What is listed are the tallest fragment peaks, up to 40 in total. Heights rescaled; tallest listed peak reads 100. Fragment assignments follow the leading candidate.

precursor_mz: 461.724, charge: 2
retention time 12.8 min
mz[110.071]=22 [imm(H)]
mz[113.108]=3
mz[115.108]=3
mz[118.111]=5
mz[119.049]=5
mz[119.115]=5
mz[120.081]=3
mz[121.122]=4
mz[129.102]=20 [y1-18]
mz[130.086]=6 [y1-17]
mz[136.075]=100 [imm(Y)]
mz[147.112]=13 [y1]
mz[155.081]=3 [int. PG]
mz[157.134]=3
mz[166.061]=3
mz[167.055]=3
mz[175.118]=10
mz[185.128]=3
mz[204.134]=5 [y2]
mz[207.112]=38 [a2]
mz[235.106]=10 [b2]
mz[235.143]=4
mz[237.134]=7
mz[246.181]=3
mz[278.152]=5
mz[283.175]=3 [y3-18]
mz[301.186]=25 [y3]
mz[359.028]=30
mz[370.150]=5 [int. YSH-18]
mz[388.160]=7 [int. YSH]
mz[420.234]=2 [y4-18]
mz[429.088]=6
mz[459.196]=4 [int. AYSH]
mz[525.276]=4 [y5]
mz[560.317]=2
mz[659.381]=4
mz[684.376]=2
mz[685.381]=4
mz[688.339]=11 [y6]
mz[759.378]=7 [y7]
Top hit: YAYSHPGK [very strong]
Theoretical neutral mass: 921.4345 Da
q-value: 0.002
Protein: GOST seven transmembrane domain-containing protein (PCOR1329_LOCUS67691, A0ABN9WII3)
Neutral mass: 921.433 Da

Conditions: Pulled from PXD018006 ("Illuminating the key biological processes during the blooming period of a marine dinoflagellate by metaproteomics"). Taxon: Prorocentrum donghaiense. Metaproteomic comparison of field-collected cells of the bloom-forming marine dinoflagellate Prorocentrum donghaiense at non-bloom, mid-bloom and late-bloom stages, asking how high biomass growth is sustained under low CO2 and inorganic nutrients. The deposited runs appear to be high-pH fractions of peptide samples. Sample conditions: material: cells (field phytoplankton); setting: coastal sea, dinoflagellate bloom area; extract: tryptic peptides, high-pH reversed-phase fraction. Protease: trypsin. Spectra were acquired by HCD fragmentation; the instrument was Q Exactive HF.